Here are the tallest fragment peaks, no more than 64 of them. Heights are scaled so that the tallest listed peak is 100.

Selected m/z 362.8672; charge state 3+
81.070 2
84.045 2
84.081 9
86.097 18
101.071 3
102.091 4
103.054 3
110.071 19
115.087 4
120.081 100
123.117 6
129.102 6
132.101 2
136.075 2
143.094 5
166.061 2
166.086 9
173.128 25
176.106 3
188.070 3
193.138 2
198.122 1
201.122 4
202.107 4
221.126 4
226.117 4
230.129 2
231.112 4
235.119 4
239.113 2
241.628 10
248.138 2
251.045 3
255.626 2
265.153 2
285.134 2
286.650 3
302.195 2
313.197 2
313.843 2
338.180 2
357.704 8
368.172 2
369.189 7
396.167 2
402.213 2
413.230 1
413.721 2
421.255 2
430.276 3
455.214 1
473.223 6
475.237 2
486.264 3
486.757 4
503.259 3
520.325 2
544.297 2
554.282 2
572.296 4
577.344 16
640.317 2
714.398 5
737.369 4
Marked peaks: 166.09 (y1 +F); 265.15 (y2 +V); 421.26 (y3 +R); 520.33 (y4 +V); 577.34 (y5 +G); 714.40 (y6 +H); 357.70 (y6++); 226.12 (b2 +PQ); 255.63 (b4++ +FH); 486.76 (y8-NH3++); 198.12 (a2); 285.13 (int(FH)); 313.20 (int(GVR)); 84.05 (imm(Q-NH3)); 101.07 (imm(Q)); 110.07 (imm(H)); 120.08 (imm(F))
First choice: PQFHGVRVF
Confidence in the match: 99%
PTMs: none; Formula: C52H75N15O11; Explained intensity: 49%; Bonds covered: 7 of 8; From protein: ORM1-like protein 2 (ORMDL2, Q53FV1); Residues: 140-148; Taxon: Homo sapiens; Order taken from the database: P1-Q2

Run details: The sample derives from Homo sapiens. Recorded for this sample: material: kidney tumour tissue; clinical group: renal cell carcinoma; extract: HLA class I immunopeptides (W6/32 immunoprecipitation); fraction: 4. Protease digestion: not performed. The mass spectrometer was Q Exactive HF.